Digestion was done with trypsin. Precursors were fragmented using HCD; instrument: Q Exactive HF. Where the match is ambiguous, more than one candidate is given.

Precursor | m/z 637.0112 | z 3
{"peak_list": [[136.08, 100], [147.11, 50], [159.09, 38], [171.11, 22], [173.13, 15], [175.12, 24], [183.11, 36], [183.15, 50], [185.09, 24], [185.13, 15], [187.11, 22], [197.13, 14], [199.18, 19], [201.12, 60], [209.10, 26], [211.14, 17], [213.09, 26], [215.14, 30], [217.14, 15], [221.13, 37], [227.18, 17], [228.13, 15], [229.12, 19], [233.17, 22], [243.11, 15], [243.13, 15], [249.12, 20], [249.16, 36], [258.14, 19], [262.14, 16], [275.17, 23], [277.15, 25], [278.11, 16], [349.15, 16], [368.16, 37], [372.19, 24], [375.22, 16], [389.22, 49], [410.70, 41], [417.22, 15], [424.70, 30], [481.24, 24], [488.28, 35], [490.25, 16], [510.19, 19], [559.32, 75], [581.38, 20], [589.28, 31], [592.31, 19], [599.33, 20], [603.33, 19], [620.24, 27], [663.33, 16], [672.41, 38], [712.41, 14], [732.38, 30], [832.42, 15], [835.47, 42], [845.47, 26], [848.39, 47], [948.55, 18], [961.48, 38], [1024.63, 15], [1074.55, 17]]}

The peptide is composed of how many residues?
Residue count: 16.

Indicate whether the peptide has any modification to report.
No modification to report.

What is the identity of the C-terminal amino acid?
The residue is lysine (K).

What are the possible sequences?
ENHEQPIILYIAVNQK
Assignment confidence: very high, 99%

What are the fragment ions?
{"immonium Y": 136.08, "y1": 147.11, "internal AV": 171.11, "internal PI-CO": 183.15, "internal IA": 185.13, "internal II-CO": 199.18, "internal PI": 211.14, "internal II": 227.18, "internal NQ": 243.11, "internal LY-CO": 249.16, "y2-NH3": 258.14, "y2": 275.17, "internal LY": 277.15, "b6++": 368.16, "y3-NH3": 372.19, "y3": 389.22, "b7++": 424.70, "b8++": 481.24, "y4": 488.28, "b4": 510.19, "y5": 559.32, "b5-H2O": 620.24, "y6": 672.41, "y7": 835.47, "b7": 848.39, "y8": 948.55, "b8": 961.48, "b9": 1074.55}

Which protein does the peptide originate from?
Glycoside hydrolase family 31 N-terminal domain-containing protein (aagr-4, O17352, Caenorhabditis elegans), residues 774 to 789.

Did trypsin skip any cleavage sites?
It has none.

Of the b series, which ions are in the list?
b4, b6, b7, b8 and b9.

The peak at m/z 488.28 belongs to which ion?
The peak at m/z 488.28 belongs to y4, i.e. the last 4 residues (VNQK), charge 1+.